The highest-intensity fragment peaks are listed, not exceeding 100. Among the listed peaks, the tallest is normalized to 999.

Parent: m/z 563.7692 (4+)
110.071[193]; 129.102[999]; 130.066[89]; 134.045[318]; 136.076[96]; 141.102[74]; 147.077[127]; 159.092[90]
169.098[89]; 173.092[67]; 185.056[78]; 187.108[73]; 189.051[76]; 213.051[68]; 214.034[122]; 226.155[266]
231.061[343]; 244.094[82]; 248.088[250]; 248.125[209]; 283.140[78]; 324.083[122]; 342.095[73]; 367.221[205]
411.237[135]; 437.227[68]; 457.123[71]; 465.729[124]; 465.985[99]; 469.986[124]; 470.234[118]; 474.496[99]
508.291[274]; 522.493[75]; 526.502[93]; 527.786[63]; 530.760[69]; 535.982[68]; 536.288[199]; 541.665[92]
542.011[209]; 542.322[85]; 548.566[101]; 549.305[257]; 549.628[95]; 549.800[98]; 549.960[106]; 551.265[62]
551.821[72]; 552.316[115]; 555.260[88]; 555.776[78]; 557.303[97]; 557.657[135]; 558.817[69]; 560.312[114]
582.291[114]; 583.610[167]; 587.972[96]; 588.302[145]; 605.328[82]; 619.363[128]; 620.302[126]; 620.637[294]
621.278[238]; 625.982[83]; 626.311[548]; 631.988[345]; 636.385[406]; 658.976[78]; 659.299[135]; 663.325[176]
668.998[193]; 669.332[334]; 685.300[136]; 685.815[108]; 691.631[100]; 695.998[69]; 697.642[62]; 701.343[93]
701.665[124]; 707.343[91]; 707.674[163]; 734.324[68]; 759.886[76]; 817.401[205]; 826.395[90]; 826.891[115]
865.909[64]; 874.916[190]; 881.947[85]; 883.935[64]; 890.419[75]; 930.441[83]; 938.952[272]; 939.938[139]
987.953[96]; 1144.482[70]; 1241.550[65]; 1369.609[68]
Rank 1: KPAGGPKPPSGKKDWDDDQND (99%)
Molecular formula: C96H146N28O35 | Precursor error: -1.3 ppm | Backbone bonds with an ion: 11 of 20 | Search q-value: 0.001 | Observed mass: 2251.048 Da
Fragment annotation: 134.05 [y1]; 159.09 [imm W]; 169.10 [b4-NH3++]; 226.16 [b2]; 231.06 [y2-NH3]; 248.09 [y2]; 283.14 [int(PAGG)]; 367.22 [b8++]; 411.24 [b5]; 508.29 [b6]; 549.63 [b16+++]; 549.96 [b16+++ M+1]; 551.82 [b12++]; 587.97 [b17+++]; 588.30 [b17+++ M+1]; 619.36 [b7-NH3]; 626.31 [b18+++]; 636.39 [b7]; 669.00 [b19+++]; 669.33 [b19+++ M+1]; 930.44 [b18-NH3++]

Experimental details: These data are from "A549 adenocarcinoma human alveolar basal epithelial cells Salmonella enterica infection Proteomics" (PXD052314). Species listed for the study: Escherichia coli and Homo sapiens. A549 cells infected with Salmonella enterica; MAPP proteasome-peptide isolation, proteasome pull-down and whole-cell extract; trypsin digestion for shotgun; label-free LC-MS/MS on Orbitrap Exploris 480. Conditions of this sample: strain: A549; material: cells. Prep note: protease digestion skipped. Spectra from Orbitrap Exploris 480, fragmentation method HCD.